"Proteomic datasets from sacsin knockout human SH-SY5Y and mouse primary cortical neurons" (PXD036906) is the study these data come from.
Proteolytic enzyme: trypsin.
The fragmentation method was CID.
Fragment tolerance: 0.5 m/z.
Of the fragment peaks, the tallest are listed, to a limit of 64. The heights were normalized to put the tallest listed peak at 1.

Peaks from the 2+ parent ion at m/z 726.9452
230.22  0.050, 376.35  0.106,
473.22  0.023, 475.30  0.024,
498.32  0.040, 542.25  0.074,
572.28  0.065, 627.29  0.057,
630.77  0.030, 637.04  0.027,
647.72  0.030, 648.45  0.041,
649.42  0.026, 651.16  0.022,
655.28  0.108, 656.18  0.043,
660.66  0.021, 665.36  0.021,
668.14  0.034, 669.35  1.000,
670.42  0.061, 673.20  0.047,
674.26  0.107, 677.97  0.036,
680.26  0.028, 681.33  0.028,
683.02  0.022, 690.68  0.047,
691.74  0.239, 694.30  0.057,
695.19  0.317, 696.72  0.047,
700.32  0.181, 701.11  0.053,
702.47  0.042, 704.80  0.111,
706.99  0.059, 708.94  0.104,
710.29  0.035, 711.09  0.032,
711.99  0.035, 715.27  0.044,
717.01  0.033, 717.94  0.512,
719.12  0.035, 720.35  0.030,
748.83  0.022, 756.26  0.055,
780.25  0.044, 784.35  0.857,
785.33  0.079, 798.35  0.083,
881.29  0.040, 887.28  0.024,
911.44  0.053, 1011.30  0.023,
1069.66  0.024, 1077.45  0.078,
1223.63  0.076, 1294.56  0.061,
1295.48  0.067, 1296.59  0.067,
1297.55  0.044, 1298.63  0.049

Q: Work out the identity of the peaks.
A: 376.35 -> y1; 475.30 -> y2; 542.25 -> b4; 572.28 -> y3; 627.29 -> a5; 655.28 -> b5; 656.18 -> b5 13C; 669.35 -> y4; 670.42 -> y4 13C; 717.94 -> precursor-H2O^2+; 784.35 -> b6; 785.33 -> b6 13C; 798.35 -> y5; 911.44 -> y6; 1069.66 -> y8; 1077.45 -> b9

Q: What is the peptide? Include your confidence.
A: [+229.1629]-PGGTLEPPVK[+229.1629]
Confidence in the match: high